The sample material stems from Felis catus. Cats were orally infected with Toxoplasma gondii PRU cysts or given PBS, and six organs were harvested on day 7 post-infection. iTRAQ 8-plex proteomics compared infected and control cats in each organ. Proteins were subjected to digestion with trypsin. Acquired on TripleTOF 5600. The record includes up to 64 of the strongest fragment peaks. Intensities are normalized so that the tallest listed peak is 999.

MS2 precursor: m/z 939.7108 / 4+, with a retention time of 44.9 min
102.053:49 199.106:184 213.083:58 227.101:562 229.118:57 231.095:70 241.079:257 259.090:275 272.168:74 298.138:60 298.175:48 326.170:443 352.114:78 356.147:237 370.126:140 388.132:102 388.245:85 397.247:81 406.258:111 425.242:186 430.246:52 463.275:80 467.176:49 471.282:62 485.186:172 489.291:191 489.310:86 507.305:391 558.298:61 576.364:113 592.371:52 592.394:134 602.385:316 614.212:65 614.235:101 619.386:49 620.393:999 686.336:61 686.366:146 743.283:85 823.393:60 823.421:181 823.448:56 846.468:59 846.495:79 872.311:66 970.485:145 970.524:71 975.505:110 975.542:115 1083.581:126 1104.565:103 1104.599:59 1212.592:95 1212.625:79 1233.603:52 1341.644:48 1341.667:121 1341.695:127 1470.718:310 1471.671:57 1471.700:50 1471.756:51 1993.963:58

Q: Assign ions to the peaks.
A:
- y2 +PR, 272.168
- y4 +GT, 430.246
- y5 +Q, 558.298
- y6 +Q, 686.366
- y7 +H, 823.421
- y8 +F, 970.485
- y9 +I, 1083.581
- y10 +E, 1212.625
- y11 +E, 1341.644
- y12 +E, 1470.718
- y17, 1993.963
- b1 +[+304.2054]-T, 406.258
- b2 +T, 507.305
- b3 +I, 620.393
- b5 +PE, 846.495
- b6 +E, 975.542
- b7 +E, 1104.565
- b8 +E, 1233.603
- b2-H2O, 489.291
- b3-H2O, 602.385
- a3, 592.394
- int. TP, 199.106
- int. PE, 227.101
- int. EV, 229.118
- int. APE, 298.138
- int. PEV, 326.170
- int. PEE, 356.147
- int. EEE-H2O, 370.126
- int. EEE, 388.132
- int. PEVV, 425.242
- int. PEEE, 485.186

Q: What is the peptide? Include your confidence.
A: {"[+304.2054]-TTIPEEEEEEEAAPEVVVEEEIFHQQGTPR": "99%"}

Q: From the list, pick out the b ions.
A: b1, b2, b3, b5, b6, b7 and b8.

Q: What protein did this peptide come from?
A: Lamin B1 (LMNB1, A0ABI7YMP2), residues 585 to 614.

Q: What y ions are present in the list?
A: y2, y4, y5, y6, y7, y8, y9, y10, y11, y12 and y17.